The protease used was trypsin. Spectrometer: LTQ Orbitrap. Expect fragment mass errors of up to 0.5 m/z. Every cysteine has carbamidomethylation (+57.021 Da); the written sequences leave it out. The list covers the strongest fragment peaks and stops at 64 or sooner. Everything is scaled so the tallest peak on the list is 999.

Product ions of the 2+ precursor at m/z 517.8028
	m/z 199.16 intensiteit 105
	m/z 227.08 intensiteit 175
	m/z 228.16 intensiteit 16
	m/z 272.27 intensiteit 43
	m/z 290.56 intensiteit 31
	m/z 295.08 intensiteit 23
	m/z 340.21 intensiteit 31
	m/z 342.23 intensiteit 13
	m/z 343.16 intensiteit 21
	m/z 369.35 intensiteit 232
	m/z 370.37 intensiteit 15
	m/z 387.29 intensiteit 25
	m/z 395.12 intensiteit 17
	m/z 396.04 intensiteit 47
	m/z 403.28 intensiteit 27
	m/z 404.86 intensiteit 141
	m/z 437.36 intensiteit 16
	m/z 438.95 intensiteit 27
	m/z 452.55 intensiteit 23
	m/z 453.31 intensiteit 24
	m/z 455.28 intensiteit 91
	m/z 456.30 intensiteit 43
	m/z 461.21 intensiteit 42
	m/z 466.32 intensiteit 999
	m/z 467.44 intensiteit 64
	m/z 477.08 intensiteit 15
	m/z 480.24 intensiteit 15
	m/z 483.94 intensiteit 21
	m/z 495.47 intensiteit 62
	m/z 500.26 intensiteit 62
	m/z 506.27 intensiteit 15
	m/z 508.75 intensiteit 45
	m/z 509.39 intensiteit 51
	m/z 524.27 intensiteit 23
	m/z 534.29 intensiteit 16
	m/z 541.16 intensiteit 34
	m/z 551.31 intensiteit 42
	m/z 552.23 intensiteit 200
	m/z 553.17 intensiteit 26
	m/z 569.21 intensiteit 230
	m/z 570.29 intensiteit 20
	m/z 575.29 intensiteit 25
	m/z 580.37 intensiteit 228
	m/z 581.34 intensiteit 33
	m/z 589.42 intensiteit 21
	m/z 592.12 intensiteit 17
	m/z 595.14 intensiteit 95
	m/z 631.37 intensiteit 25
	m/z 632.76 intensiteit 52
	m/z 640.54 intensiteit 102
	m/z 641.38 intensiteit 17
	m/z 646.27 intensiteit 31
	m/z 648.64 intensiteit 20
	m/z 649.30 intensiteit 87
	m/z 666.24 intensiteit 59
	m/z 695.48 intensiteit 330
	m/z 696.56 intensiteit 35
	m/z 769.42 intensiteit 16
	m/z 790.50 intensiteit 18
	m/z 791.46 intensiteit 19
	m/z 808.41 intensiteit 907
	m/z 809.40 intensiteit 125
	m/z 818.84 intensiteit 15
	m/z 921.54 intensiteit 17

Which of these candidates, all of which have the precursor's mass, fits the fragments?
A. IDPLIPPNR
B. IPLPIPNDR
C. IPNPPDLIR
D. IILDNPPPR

D: IILDNPPPR. For the b and y ions, the match counts are 6 for A, 5 for B, 2 for C and 15 for D.

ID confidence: 0.99
Peak annotations: 466.32 y4, 808.41 y7, 695.48 y6, 369.35 y3, 569.21 b5, 580.37 y5, 552.23 b5-NH3, 227.08 b2, 404.86 y7^2, 809.40 y7 13C, 199.16 a2, 455.28 b4, 649.30 b6-NH3, 467.44 y4 13C, 272.27 y2, 551.31 b5-H2O, 696.56 y6 13C, 581.34 y5 13C, 340.21 b3, 553.17 b5-NH3 13C, 570.29 b5 13C, 370.37 y3 13C